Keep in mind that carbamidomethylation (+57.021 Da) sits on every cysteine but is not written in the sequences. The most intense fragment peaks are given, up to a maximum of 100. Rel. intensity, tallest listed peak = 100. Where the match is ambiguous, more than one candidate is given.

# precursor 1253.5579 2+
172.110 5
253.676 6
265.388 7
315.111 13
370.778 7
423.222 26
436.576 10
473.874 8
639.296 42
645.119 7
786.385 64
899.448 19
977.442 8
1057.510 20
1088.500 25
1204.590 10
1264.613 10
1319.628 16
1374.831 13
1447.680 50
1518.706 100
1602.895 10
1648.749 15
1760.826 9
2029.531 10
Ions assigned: 315.11 (int. PGC); 423.22 (y3); 639.30 (y5); 899.45 (y7); 1057.51 (y9); 1088.50 (y19^2); 1204.59 (y10); 1319.63 (y11); 1447.68 (y12); 1518.71 (y13); 1760.83 (y15)
Call: DNTPGCTLEAQDFSALFSEFEK [90%]
Mods: only the fixed ones; Chemical formula: C109H160N26O40S; Calculated mass: 2505.1006 Da; Error: +0.3 ppm; Share of listed intensity explained: 65%; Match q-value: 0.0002; Source protein: Putative peroxiredoxin bcp (B0X56_03820, A0ABD6QXB9); Neutral mass: 2505.101 Da; Residues whose order the peaks leave open: D1-T3, P4-T7, L8-E9, S14-A15, L16-F17, S18-E19, F20-K22

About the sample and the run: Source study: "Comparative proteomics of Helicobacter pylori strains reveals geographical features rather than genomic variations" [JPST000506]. Sample details: organism: Helicobacter pylori. enzyme=trypsin.